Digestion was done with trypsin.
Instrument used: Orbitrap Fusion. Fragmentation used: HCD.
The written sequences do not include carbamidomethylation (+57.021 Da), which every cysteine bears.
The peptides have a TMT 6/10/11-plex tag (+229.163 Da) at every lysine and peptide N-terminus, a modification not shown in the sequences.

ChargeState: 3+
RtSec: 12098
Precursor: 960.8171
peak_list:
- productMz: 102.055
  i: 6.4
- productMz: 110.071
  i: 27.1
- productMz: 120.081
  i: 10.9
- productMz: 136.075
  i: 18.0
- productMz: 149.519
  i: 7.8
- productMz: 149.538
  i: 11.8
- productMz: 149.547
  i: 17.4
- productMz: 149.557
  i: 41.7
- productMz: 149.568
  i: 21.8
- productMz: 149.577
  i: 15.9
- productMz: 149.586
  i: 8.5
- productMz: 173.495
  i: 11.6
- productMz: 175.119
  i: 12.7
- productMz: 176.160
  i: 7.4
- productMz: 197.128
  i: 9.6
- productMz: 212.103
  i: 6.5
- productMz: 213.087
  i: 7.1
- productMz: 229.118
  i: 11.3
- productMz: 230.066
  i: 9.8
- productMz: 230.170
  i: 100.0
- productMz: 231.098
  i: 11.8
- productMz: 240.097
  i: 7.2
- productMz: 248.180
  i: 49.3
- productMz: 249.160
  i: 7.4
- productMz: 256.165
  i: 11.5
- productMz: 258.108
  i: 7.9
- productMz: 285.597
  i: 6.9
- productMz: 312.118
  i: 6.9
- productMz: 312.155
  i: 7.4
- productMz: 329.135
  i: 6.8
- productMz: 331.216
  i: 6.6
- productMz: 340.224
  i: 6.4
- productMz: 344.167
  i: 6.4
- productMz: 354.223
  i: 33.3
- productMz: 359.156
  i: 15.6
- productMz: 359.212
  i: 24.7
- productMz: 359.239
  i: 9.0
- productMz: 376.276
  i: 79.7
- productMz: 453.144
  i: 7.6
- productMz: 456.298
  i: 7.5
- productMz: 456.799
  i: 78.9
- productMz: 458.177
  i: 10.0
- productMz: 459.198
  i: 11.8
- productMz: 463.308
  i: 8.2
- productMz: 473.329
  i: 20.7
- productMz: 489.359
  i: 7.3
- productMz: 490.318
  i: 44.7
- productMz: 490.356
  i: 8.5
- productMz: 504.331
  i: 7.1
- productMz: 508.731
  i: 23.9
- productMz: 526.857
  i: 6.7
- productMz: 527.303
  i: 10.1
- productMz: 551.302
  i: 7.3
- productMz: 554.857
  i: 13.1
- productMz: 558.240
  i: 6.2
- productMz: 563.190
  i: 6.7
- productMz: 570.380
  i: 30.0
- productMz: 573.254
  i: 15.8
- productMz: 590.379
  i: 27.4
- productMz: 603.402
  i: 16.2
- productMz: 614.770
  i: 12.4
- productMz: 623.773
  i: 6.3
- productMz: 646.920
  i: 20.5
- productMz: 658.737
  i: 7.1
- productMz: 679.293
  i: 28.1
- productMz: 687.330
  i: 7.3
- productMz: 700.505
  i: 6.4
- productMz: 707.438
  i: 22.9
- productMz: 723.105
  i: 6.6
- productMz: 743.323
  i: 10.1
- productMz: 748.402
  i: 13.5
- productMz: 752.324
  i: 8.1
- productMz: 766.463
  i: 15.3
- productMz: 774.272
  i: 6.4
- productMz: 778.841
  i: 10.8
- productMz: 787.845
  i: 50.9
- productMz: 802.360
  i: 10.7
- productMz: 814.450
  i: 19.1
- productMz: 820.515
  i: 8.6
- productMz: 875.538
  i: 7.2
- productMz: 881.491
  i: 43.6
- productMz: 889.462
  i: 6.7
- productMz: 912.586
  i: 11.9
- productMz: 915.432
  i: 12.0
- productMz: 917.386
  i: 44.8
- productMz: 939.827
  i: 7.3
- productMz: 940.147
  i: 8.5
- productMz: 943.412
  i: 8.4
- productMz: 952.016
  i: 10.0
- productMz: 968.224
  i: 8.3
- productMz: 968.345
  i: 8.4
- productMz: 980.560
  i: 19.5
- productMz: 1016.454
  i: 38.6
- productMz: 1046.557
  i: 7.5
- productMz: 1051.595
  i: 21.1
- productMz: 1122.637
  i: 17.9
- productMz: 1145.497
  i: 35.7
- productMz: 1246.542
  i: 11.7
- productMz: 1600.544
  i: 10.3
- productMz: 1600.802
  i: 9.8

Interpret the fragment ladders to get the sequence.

Charge 3+ and m/z 960.8171 put the neutral mass of the precursor at 2879.429 Da.

y-ion series, C-terminus onward, starting at 19.018 (water plus a proton):
y1 376.276: +357.258 = K(+229.16)
y2 490.318: +114.042 = N
y3 603.402: +113.084 = L/I
y4 766.463: +163.061 = Y
y5 881.491: +115.028 = D
y6 980.560: +99.069 = V
y7 1051.595: +71.035 = A
y8 1122.637: +71.042 = A
MH+ exceeds the last y ion by 1757.80, corresponding to a gap, not read here

b ladder, read from the N-terminal end, beginning with a proton (1.007):
b1 359.212: +358.205 = E with the terminal +229.16
b3 527.303: +168.091 = a gap consistent with A + P
b4 687.330: +160.027 = C(+57.02)
b5 802.360: +115.030 = D
b6 917.386: +115.026 = D
b7 1016.454: +99.068 = V
b8 1145.497: +129.043 = E
b9 1246.542: +101.045 = T

b 1246.542 plus y 1122.637 differs from the neutral mass plus two protons by 512.27 = a gap, not read here

That gives E(168.091 Da)CDDVET(512.27 Da)AAVDYLNK; these steps do not settle the rest. L = Leu or Ile.

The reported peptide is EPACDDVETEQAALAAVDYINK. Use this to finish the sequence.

168.091 Da is PA, whose residues add up to 168.090.
512.27 Da is EQAAL, whose residues add up to 512.259.
The whole peptide comes to 2879.426 Da, against 2879.429 measured.

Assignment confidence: 0.99
Peak assignments:
376.28  y1
490.32  y2
603.40  y3
766.46  y4
881.49  y5
980.56  y6
1051.60  y7
1122.64  y8
359.21  b1
527.30  b3
687.33  b4
802.36  b5
917.39  b6
1016.45  b7
1145.50  b8
1246.54  b9
331.22  a1
256.17  internal AAL
359.16  internal TEQ
102.06  immonium E
136.08  immonium Y
230.17  intact tag